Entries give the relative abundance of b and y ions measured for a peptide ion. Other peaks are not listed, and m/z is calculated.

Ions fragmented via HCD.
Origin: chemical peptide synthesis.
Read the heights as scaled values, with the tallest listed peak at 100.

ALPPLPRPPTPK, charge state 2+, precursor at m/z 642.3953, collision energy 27
550.335 100 "y10++"
1002.609 6 "y9"
792.473 3 "y7"
501.808 3 "y9++"
1099.662 3 "y10"
185.128 2 "b2"
244.166 1 "y2"
282.181 1 "b3"
905.557 1 "y8"
147.113 1 "y1"
606.877 1 "y11++"
492.318 1 "b5"
453.282 1 "y8++"
539.319 1 "y5"
379.234 1 "b4"
745.472 1 "b7"

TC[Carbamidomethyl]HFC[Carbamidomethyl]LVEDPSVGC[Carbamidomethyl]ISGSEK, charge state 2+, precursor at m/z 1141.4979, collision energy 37
399.145 100 "b3"
1120.530 100 "y11"
507.241 60 "y5"
837.377 58 "y8"
706.244 42 "b5"
546.213 41 "b4"
819.328 37 "b6"
420.209 28 "y4"
918.396 21 "b7"
1162.466 20 "b9"
936.445 17 "y9"
780.356 15 "y7"
620.325 14 "y6"
363.187 12 "y3"
147.113 11 "y1"
1047.439 10 "b8"
1023.478 9 "y10"
1235.557 9 "y12"
276.155 8 "y2"
262.086 7 "b2"

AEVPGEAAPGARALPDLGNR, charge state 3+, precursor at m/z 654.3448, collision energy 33
831.440 100 "y17++"
201.087 49 "b2"
782.913 40 "y16++"
459.267 31 "y4"
654.363 29 "y13++"
618.844 26 "y12++"
689.881 21 "y14++"
754.402 11 "y15++"
300.155 6 "b3"
175.119 6 "y1"
671.347 5 "y6"
880.974 4 "y18++"
784.431 3 "y7"
855.468 3 "y8"
1106.559 3 "b12"
645.844 2 "b14++"
570.318 1 "y11++"
574.294 1 "y5"

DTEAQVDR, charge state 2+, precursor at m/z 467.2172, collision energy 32
588.310 100 "y5"
717.353 81 "y6"
517.273 43 "y4"
175.119 42 "y1"
389.214 30 "y3"
217.082 26 "b2"
290.146 20 "y2"
346.124 5 "b3"

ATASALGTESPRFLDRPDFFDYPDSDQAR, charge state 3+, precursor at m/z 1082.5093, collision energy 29
1148.056 100 "b21++"
943.474 81 "b18++"
864.884 75 "y14++"
951.417 68 "y8"
576.274 47 "y5"
374.215 38 "y3"
1335.627 30 "b24++"
1360.580 29 "y11"
1517.759 26 "b15"
1436.657 26 "b26++"
837.434 21 "b16++"
175.119 9 "y1"
1572.660 5 "y13"
788.353 5 "y7"
1213.512 5 "y10"
1229.587 5 "b22++"
1052.474 4 "y17++"
402.198 4 "b5"
1222.567 4 "y20++"
1066.444 3 "y9"
515.282 2 "b6"
173.092 2 "b2"

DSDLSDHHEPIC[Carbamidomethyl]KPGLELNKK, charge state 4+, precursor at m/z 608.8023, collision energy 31
898.536 100 "y8"
698.903 68 "y12++"
318.093 59 "b3"
203.066 55 "b2"
744.048 54 "y19+++"
449.771 54 "y8++"
668.011 53 "y17+++"
147.113 40 "y1"
705.705 33 "y18+++"
600.658 25 "y15+++"
593.834 19 "y10++"
466.271 16 "y12+++"
518.702 15 "b9++"
831.953 14 "y14++"
801.483 13 "y7"
502.335 12 "y4"
631.377 10 "y5"
389.251 10 "y3"
431.177 10 "b4"
816.360 9 "b14++"
275.208 9 "y2"
454.181 9 "b8++"
513.819 9 "y9++"
639.000 8 "y16+++"
1026.631 7 "y9"
554.971 7 "y14+++"
567.228 7 "b10++"
763.424 6 "y13++"
650.376 6 "y11++"
907.354 6 "b8"
773.058 6 "y20+++"
1001.512 4 "y17++"
518.209 3 "b5"
1396.798 3 "y12"
623.770 3 "b11++"

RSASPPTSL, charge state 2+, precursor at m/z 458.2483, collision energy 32
402.210 100 "b4"
219.134 43 "y2"
697.363 35 "b7"
132.102 28 "y1"
784.395 16 "b8"
250.135 10 "b5++"
514.287 9 "y5"
417.234 6 "y4"
499.262 6 "b5"
315.178 4 "b3"
349.185 3 "b7++"
298.661 3 "b6++"
392.701 1 "b8++"
201.608 1 "b4++"
244.140 1 "b2"

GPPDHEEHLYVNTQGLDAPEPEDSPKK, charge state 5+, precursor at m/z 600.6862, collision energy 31
800.415 100 "y7"
513.759 85 "y9++"
694.815 55 "b12++"
400.711 43 "y7++"
1026.510 43 "y9"
637.794 39 "b11++"
588.259 38 "b10++"
549.277 28 "y10++"
837.879 27 "b15++"
606.791 26 "y11++"
691.844 24 "y13++"
745.339 21 "b13++"
497.228 21 "b13+++"
155.081 18 "b2"
459.293 18 "y4"
506.728 17 "b9++"
372.261 11 "y3"
342.842 10 "y9+++"
147.113 10 "y1"
929.457 10 "y8"
703.362 8 "y6"
809.368 8 "b22+++"
809.368 8 "b14++"
1012.448 7 "b9"
574.320 7 "y5"
450.186 7 "b8++"
558.922 6 "b15+++"
663.325 4 "y18+++"
663.333 4 "y12++"
899.364 4 "b8"
1175.512 4 "b10"
755.873 4 "y14++"
463.546 4 "b12+++"
1274.580 3 "b11"
1097.547 3 "y10"
1212.574 3 "y11"
951.935 3 "b17++"
633.263 3 "b6"
275.208 3 "y2"
367.161 3 "b4"
465.232 2 "y8++"

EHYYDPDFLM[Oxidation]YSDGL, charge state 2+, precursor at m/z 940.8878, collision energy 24
1327.530 100 "b10"
1180.495 89 "b9"
708.262 82 "b5"
664.269 71 "b10++"
554.246 70 "y5"
1067.411 57 "b8"
701.281 51 "y6"
1490.593 45 "b11"
1173.513 37 "y10"
391.182 36 "y4"
814.365 28 "y7"
189.123 26 "y2"
875.341 26 "b14++"
590.751 25 "b9++"
430.172 24 "b3"
745.800 23 "b11++"
304.150 23 "y3"
920.342 23 "b7"
267.109 23 "b2"
593.235 20 "b4"
789.316 17 "b12++"
846.830 17 "b13++"
1577.625 13 "b12"
534.209 8 "b8++"
961.434 7 "y8"
1288.540 6 "y11"
132.102 6 "y1"
1749.674 3 "b14"
1692.652 3 "b13"
805.315 3 "b6"
1451.604 2 "y12"

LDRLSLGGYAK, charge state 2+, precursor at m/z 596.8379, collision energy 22
482.782 100 "y9++"
1046.563 61 "b10"
147.113 46 "y1"
975.526 39 "b9"
218.150 29 "y2"
808.456 11 "y8"
812.462 11 "b8"
495.256 9 "y5"
488.267 9 "b9++"
385.219 9 "b3"
523.785 8 "b10++"

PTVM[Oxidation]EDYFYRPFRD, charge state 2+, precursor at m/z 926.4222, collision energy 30
199.108 100 "b2"
582.285 98 "y8++"
534.267 81 "y4"
298.176 28 "b3"
639.799 18 "y9++"
704.320 9 "y10++"
445.212 9 "b4"

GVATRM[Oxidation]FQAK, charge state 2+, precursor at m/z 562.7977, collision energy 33
147.113 100 "y1"
218.150 93 "y2"
157.097 68 "b2"
907.445 38 "b8"
779.387 35 "b7"
484.753 25 "y8++"
329.182 24 "b4"
485.283 23 "b5"
640.312 22 "y5"
978.483 22 "b9"
968.498 22 "y8"
228.134 18 "b3"
632.318 13 "b6"
398.710 12 "y6++"
897.461 12 "y7"
493.277 11 "y4"
796.413 11 "y6"
346.208 10 "y3"
320.660 8 "y5++"
454.226 8 "b8++"
449.234 7 "y7++"
534.287 5 "y9++"
390.197 5 "b7++"
489.745 4 "b9++"
316.663 3 "b6++"